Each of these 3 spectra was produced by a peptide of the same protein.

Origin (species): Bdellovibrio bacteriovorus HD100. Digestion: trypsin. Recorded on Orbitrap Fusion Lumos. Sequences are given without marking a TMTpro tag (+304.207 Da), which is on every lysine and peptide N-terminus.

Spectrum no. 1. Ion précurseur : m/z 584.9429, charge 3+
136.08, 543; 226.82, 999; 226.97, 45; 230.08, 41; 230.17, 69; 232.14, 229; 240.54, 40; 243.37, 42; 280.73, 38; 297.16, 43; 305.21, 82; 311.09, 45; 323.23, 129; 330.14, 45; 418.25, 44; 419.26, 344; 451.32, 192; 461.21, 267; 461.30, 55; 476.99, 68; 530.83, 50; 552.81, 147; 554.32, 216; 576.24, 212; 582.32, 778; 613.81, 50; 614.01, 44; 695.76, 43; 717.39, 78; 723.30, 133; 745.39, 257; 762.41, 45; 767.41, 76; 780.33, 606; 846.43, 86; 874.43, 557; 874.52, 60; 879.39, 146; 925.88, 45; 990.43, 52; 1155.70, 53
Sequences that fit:
1. NYYEVGFDNDGR, secure
Marked peaks:
582.32 → b2+
780.33 → y7+
874.43 → b4+
136.08 → immonium Y
419.26 → b1+
461.21 → y4+
745.39 → b3+
232.14 → y2+
554.32 → a2+
576.24 → y5+
879.39 → y8+
723.30 → y6+
846.43 → a4+
305.21 → intact tag
717.39 → a3+
990.43 → y9-H2O+
330.14 → y3-NH3+
230.08 → internal DN

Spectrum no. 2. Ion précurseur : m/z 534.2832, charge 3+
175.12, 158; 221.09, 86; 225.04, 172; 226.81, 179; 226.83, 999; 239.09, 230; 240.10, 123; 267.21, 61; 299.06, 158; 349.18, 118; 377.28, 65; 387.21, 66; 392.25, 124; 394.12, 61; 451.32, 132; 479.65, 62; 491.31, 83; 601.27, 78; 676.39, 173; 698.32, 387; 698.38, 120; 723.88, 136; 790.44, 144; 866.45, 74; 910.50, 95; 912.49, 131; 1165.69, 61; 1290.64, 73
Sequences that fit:
1. SVGQNIPHDSSR, secure
Marked peaks:
698.32 → y6+
676.39 → b4+
175.12 → y1+
790.44 → b5+
392.25 → b1+
349.18 → y3+
491.31 → b2+
601.27 → y5+

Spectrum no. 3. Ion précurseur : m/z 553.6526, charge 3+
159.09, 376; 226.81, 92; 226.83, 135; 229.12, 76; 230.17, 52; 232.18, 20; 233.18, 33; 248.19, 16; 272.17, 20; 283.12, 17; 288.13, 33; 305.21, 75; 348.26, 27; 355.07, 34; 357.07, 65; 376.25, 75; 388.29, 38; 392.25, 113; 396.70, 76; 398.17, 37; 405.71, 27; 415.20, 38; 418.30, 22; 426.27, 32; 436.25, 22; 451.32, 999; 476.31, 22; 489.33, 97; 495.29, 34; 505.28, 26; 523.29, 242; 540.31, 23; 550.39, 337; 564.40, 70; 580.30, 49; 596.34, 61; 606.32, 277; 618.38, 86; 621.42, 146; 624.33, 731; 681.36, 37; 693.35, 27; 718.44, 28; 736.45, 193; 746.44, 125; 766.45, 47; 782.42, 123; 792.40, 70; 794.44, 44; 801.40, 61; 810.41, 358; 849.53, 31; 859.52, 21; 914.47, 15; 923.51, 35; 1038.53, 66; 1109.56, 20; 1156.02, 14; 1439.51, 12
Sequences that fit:
1. SMTWLDAVK, secure
Marked peaks:
451.32 → y1+
624.33 → b3+
159.09 → immonium W
810.41 → b4+
550.39 → y2+
606.32 → b3-H2O+
523.29 → b2+
736.45 → y4+
621.42 → y3+
782.42 → a4+
392.25 → b1+
229.12 → internal LD
305.21 → intact tag
792.40 → b4-H2O+
1038.53 → b6+
596.34 → a3+
415.20 → internal WLD
495.29 → a2+
288.13 → internal TW
849.53 → y5+
718.44 → y4-H2O+
505.28 → b2-H2O+
1109.56 → b7+

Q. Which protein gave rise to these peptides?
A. Xanthine dehydrogenase, C-terminal subunit (xdhB, Q6MJY2).

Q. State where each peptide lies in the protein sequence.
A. SVGQNIPHDSSR (2-13), NYYEVGFDNDGR (273-284), SMTWLDAVK (579-587).

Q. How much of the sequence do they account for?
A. 33 of the 775 residues, or 4%.